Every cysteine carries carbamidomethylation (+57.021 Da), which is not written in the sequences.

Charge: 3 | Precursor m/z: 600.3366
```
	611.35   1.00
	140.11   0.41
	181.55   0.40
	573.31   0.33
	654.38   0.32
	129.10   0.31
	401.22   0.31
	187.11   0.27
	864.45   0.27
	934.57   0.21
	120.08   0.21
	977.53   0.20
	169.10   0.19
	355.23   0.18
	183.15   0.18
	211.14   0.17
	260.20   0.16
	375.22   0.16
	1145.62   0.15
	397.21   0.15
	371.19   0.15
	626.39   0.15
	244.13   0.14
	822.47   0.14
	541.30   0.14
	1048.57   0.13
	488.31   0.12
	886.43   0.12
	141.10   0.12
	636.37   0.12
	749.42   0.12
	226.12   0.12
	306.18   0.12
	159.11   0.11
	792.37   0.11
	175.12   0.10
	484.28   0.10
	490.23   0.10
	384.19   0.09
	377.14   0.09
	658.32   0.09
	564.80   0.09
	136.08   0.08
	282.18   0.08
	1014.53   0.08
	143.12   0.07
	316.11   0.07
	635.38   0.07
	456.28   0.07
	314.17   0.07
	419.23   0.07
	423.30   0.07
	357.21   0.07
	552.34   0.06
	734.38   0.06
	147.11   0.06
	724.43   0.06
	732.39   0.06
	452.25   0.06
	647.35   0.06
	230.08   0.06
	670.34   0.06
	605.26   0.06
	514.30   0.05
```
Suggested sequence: GLK(prop)EGIPALDNFLDKL
Conf.: very likely
Modifications: propionylation on K3; Formula: C83H135N19O25; Monoisotopic mass: 1797.9877 Da; Matched intensity: 43%; Bond coverage: 12 of 15; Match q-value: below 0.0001; Source protein: Elongation factor 2 (EEF2, P13639); Observed mass: 1797.988 Da; Order not shown by the fragments: G1-K3, K15-L16
Fragment matches: immonium F at 120.08 | a2+ at 143.12 | y2+ at 260.20 | int. IPA at 282.18 | b3+ at 355.23 | y3-H2O+ at 357.21 | int. K(prop)EG at 371.19 | y3+ at 375.22 | int. DNF at 377.14 | int. EGIP at 397.21 | a4+ at 456.28 | b4+ at 484.28 | y4+ at 488.31 | int. LDNF at 490.23 | b5+ at 541.30 | y10-NH3++ at 564.80 | y10++ at 573.31 | a6+ at 626.39 | y5+ at 635.38 | b6-H2O+ at 636.37 | b12-H2O++ at 647.35 | b6+ at 654.38 | int. PALDNF at 658.32 | y6-NH3+ at 732.39 | y6+ at 749.42 | b8+ at 822.47 | y7+ at 864.45 | y8+ at 977.53 | y9+ at 1048.57 | y10+ at 1145.62

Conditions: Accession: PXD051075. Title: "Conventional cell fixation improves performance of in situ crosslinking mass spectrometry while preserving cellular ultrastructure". The study's record names Escherichia coli and Homo sapiens. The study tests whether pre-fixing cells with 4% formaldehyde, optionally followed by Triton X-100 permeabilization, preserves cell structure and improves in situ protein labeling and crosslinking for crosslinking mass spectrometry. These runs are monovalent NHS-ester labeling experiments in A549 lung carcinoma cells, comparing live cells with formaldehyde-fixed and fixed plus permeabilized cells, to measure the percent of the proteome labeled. Conditions of this sample: strain: A549; material: cells; treatment: 4% formaldehyde fixation; dose: 1 mM labeling reagent; time: 30 min labeling; medium: Ham's F-12K with 10% FBS. Proteins were proteolysed with trypsin. MS instrument: Orbitrap Eclipse | fragmentation: HCD.